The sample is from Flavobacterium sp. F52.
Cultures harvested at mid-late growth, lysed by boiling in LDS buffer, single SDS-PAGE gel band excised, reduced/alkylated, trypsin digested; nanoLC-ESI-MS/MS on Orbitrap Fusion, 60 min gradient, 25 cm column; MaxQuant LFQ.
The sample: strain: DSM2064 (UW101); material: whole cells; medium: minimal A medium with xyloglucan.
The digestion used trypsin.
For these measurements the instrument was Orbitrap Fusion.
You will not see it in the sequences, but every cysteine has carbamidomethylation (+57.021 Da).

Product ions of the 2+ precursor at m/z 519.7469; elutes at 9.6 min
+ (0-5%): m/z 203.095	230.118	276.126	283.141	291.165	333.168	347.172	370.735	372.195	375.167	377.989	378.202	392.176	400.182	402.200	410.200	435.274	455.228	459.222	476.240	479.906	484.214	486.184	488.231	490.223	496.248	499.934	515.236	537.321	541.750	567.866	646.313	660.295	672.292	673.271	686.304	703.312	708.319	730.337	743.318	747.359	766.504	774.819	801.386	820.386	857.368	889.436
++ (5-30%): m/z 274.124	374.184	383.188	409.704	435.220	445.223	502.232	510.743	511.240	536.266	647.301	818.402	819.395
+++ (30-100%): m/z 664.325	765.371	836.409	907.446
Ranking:
* MAATQTGSGSK (99%)
Modifications: none
Elemental formula: C40H71N13O17S
Calculated monoisotopic mass: 1037.4812 Da
Precursor error: -1.8 ppm
Intensity explained: 83%
Observed mass: 1037.479 Da
Order not shown by the fragments: G9-K11
Ion assignments:
m/z 836.41: y9
m/z 765.37: y8
m/z 664.33: y7
m/z 907.45: y10
m/z 536.27: y6
m/z 511.24: prec-H2O 2+ 13C
m/z 435.22: y5
m/z 510.74: prec-H2O 2+
m/z 445.22: y10-H2O 2+
m/z 647.30: y7-NH3
m/z 409.70: y9-H2O 2+
m/z 274.12: b3
m/z 374.18: y8-H2O 2+
m/z 818.40: y9-H2O
m/z 383.19: y8 2+
m/z 646.31: y7-H2O
m/z 291.17: y3
m/z 402.20: internal ATQT
m/z 410.20: y9-NH3 2+
m/z 375.17: b4
m/z 747.36: y8-H2O
m/z 378.20: y4
m/z 889.44: y10-H2O
m/z 347.17: a4